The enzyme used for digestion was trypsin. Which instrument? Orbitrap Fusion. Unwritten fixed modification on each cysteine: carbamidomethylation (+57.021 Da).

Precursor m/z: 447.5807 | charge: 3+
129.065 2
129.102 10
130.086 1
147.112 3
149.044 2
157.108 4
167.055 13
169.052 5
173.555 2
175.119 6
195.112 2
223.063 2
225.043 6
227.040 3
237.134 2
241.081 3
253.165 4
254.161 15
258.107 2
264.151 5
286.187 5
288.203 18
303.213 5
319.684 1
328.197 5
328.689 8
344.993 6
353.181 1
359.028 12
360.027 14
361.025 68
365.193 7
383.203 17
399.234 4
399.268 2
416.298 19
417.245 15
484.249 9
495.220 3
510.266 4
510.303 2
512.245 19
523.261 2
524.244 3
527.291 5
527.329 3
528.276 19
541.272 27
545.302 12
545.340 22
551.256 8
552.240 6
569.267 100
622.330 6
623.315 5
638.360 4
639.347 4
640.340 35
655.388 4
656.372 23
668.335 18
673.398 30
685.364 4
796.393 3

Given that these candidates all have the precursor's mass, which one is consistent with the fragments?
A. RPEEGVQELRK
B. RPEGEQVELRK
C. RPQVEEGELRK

Candidate A: RPEEGVQELRK. Totals of matched b and y ions: 11 for A, 8 for B and 6 for C.

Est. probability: 99%
Assigned peaks: 147.112 -> y_1 +K | 303.213 -> y_2 +R | 416.298 -> y_3 +L | 545.340 -> y_4 +E | 673.398 -> y_5 +Q | 254.161 -> b_2 +RP | 383.203 -> b_3 +E | 512.245 -> b_4 +E | 569.267 -> b_5 +G | 668.335 -> b_6 +V | 796.393 -> b_7 +Q | 129.102 -> y_1-H2O | 130.086 -> y_1-NH3 | 286.187 -> y_2-NH3 | 399.268 -> y_3-NH3 | 527.329 -> y_4-H2O | 655.388 -> y_5-H2O | 656.372 -> y_5-NH3 | 328.197 -> y_5-H2O^2 | 328.689 -> y_5-NH3^2 | 237.134 -> b_2-NH3 | 365.193 -> b_3-H2O | 495.220 -> b_4-NH3 | 551.256 -> b_5-H2O | 552.240 -> b_5-NH3 | 484.249 -> a_4 | 541.272 -> a_5 | 640.340 -> a_6 | 258.107 -> internal-QE | 399.234 -> internal-ELR | 527.291 -> internal-QELR